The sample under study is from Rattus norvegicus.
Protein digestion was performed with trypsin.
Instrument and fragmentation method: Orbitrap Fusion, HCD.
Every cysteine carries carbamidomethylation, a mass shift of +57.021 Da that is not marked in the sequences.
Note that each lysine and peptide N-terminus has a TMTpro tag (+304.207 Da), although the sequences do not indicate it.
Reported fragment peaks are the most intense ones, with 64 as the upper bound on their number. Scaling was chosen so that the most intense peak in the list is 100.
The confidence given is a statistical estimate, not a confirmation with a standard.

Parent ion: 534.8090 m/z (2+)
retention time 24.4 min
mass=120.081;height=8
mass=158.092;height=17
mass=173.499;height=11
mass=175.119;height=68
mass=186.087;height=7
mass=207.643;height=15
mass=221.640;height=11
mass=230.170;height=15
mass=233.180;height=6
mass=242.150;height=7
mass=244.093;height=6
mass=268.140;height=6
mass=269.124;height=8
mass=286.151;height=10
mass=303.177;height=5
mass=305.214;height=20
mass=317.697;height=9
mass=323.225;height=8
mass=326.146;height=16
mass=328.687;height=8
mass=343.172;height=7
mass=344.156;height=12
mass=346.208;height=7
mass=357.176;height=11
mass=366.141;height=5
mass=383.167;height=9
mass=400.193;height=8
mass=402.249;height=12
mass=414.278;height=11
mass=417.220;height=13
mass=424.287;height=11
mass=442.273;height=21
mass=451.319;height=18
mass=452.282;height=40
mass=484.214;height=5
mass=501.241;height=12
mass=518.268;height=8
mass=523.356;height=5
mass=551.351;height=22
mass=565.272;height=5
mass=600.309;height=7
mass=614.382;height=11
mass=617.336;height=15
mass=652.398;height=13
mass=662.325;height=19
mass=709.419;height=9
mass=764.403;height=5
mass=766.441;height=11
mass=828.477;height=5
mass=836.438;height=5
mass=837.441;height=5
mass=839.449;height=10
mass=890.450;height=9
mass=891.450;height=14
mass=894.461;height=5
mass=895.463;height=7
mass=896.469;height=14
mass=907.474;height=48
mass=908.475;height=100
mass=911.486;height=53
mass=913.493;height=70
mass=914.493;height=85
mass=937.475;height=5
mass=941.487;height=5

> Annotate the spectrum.
175.119 (y1); 452.282 (b1); 551.351 (b2); 305.214 (cleaved tag); 158.092 (y1-NH3); 617.336 (y6); 652.398 (b3); 417.220 (y4); 344.156 (int TGGQ); 501.241 (y5-NH3); 766.441 (b5); 424.287 (a1); 286.151 (y2-NH3); 709.419 (b4); 400.193 (y4-NH3); 518.268 (y5); 120.081 (imm. F); 600.309 (y6-NH3); 343.172 (y3-NH3); 303.177 (y2); 523.356 (a2)

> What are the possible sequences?
FVTGGQR - 0.99